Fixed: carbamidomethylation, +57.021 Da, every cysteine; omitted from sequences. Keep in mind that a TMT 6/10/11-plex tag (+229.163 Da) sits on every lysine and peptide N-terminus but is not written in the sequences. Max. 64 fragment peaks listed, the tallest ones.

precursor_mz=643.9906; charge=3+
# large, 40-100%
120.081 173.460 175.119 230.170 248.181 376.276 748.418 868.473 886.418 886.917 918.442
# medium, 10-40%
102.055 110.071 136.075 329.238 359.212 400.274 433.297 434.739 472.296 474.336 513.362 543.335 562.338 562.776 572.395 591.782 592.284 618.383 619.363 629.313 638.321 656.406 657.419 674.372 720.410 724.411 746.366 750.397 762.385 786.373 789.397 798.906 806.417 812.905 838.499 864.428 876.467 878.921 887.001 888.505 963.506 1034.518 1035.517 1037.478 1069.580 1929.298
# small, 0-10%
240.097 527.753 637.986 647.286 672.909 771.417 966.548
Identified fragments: y(1) = 175.119 | y(7) = 806.417 | y(9)^2+ = 527.753 | y(10)^2+ = 591.782 | y(13)^2+ = 786.373 | b(1) = 359.212 | b(2) = 472.296 | b(3) = 619.363 | b(4) = 748.418 | b(5) = 876.467 | y(7)-NH3 = 789.397 | y(9)-NH3 = 1037.478 | y(11)-H2O^2+ = 647.286 | a(4) = 720.410 | precursor-H2O^3+ = 637.986 | precursor-NH3^3+ = 638.321 | immonium E = 102.055 | immonium F = 120.081 | cleaved tag = 230.170 | y(10)^2+ iso1 = 592.284
Candidates, best first:
- EIFEQPESVVNTMR with a sodium ion in place of a proton (+21.982 Da); the site is not settled | very likely
Protein match: Glutamine--fructose-6-phosphate aminotransferase [isomerizing] 1 (GFPT1, Q06210)
Location: 346-359
Precursor neutral mass: 1928.950 Da

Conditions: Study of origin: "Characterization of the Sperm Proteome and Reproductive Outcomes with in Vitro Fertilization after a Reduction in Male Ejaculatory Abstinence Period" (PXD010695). The sample was obtained from Homo sapiens. Experimental condition: material: sperm from semen; clinical group: normal. The digestion used trypsin. Acquisition: HCD on Orbitrap Fusion.